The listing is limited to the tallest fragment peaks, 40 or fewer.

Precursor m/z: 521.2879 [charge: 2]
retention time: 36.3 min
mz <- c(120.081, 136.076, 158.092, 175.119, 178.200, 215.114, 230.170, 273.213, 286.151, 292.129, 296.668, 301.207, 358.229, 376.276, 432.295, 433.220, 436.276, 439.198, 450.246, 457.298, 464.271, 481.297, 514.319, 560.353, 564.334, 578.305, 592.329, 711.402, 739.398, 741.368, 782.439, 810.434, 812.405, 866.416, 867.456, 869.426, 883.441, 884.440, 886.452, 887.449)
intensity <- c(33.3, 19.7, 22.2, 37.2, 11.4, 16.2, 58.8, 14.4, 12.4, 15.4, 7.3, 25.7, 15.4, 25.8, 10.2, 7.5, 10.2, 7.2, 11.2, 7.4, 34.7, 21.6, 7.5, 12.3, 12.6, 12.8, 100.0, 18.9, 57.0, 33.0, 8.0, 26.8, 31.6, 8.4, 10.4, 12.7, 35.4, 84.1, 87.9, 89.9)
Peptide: (tmt)-AYQFAGR
Probability correct: 0.99
Chemical formula: C45[13C]4H73N12[15N]O12
Precursor error: +0.6 ppm
Intensity explained: 56%
Protein: ER membrane protein complex subunit 2 (Emc2, Q9CRD2)
Species: Mus musculus
Observed mass: 1040.561 Da
Residues whose order the peaks leave open: none
Marked peaks: imm(F) (120.081) | imm(Y) (136.076) | y1-NH3 (158.092) | y1 (175.119) | y2-NH3 (215.114) | intact tag (230.170) | a1 (273.213) | y3-NH3 (286.151) | int. YQ (292.129) | b1 (301.207) | y4-NH3 (433.220) | a2 (436.276) | int. YQF (439.198) | y4 (450.246) | b2 (464.271) | a3 (564.334) | y5 (578.305) | b3 (592.329) | a4 (711.402) | b4 (739.398) | y6 (741.368) | a5 (782.439) | b5 (810.434) | b6 (867.456)

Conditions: Biological source: Mus musculus. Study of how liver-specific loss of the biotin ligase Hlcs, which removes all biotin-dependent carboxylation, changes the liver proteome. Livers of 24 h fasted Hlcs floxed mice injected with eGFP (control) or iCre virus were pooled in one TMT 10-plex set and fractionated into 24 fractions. Conditions of this sample: run type: fraction series; material: liver; genotype: Hlcs floxed; time: 24 h fasted; tmt mix: eGFP-injected control and iCre-injected Hlcs liver knockout; fraction: 13. Proteolysis was carried out with trypsin. The spectra come from Orbitrap Fusion Lumos, and fragmentation was by HCD.